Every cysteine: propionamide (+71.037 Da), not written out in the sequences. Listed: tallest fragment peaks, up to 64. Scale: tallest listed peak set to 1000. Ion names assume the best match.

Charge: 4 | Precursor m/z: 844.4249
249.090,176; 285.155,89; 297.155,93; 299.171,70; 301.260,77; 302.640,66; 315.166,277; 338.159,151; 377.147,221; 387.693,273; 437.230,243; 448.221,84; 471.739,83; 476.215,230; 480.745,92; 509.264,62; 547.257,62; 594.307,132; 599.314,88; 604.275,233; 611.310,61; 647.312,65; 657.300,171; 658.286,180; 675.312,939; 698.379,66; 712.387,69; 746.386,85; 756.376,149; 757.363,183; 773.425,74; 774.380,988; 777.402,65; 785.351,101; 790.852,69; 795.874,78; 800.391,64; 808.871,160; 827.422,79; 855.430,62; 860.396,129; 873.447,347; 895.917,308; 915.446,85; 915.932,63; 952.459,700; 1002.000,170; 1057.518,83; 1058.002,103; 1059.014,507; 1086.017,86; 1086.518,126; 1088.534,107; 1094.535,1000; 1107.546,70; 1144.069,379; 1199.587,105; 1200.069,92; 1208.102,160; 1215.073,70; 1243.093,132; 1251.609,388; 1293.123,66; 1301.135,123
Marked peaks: no assignments
Likeliest peptide: unknown

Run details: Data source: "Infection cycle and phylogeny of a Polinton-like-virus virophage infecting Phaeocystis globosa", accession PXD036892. Sample details: method: Q Exactive HF. Protease: trypsin. Note that fragmentation was by HCD.